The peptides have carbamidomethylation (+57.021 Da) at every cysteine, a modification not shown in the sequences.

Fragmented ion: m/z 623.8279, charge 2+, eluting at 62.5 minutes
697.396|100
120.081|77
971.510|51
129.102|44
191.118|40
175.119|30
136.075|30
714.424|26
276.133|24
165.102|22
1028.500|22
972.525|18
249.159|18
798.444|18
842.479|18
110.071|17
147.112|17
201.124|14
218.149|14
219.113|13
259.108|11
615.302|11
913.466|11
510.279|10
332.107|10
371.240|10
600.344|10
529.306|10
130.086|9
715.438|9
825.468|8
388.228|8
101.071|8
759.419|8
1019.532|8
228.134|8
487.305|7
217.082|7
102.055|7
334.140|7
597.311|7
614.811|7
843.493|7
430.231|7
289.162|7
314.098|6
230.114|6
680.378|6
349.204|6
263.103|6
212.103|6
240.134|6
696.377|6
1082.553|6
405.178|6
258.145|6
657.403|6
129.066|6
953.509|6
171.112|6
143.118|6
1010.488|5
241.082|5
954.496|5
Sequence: FQEQGGLVVNR
Confidence: 99%
Lower-ranked matches: nothing close
Modifications: none; Chemical formula: C54H87N17O17; Precursor mass error: -4.3 ppm; Share of listed intensity explained: 47%; Bond coverage: 8 of 10; Source protein: FAD dependent oxidoreductase domain-containing protein (DPMN_176356, A0A9D4E848); Observed mass: 1245.641 Da
Annotation: 101.071: imm(Q), 102.055: imm(E), 120.081: imm(F), 143.118: int. GL-CO, 171.112: int. GL, 175.119: y1, 228.134: int. GGL, 259.108: b2-NH3, 276.133: b2, 289.162: y2, 349.204: y7-NH3²⁺, 388.228: y3, 405.178: b3, 487.305: y4, 657.403: y6, 697.396: y7-NH3, 714.424: y7, 825.468: y8-NH3, 842.479: y8, 953.509: y9-H2O, 954.496: y9-NH3, 971.510: y9, 1082.553: y10-NH3

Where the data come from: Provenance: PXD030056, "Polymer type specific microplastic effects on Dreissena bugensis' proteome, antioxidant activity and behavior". The sample comes from Dreissena rostriformis bugensis. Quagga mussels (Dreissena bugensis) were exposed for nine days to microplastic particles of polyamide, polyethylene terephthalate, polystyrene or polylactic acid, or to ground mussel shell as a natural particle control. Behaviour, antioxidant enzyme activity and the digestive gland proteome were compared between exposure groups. Experimental condition: material: digestive gland. Proteins were cut into peptides with trypsin. Spectra were acquired on Q Exactive HF-X.